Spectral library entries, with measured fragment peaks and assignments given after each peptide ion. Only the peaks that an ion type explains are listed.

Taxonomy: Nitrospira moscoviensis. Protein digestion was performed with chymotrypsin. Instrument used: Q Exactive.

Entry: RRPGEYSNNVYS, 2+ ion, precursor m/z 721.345
136.076:1.000 Y immonium
235.145:0.070 int. VY-CO
263.141:0.062 int. VY
269.114:0.310 y2
296.183:0.173 b2-NH3
313.211:0.168 b2
480.738:0.117 b8(2+)
529.245:0.289 b9-NH3(2+)
537.758:0.932 b9(2+)
578.783:0.115 b10-NH3(2+)
579.303:0.145 b5-NH3
587.293:0.391 b10(2+)
596.328:0.065 b5
668.825:0.219 b11(2+)
712.341:0.172 precursor-H2O(2+)
712.834:0.269 precursor-NH3(2+)
742.362:0.089 b6-NH3
943.445:0.120 b8-NH3
1057.481:0.249 b9-NH3
1129.485:0.062 y10
1156.542:0.123 b10-NH3
ID confidence: 0.99

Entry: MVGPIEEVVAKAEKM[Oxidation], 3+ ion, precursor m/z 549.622
166.054:0.101 y1
203.122:1.000 a2
231.117:0.125 b2
268.166:0.091 int. GPI
294.148:0.079 y2
397.211:0.076 int. GPIE
494.229:0.075 y4
622.324:0.065 y5
693.362:0.119 y6
728.429:0.061 y7-CH4SO
792.428:0.128 y7
891.500:0.056 y8
1020.546:0.068 y9
ID confidence: 0.99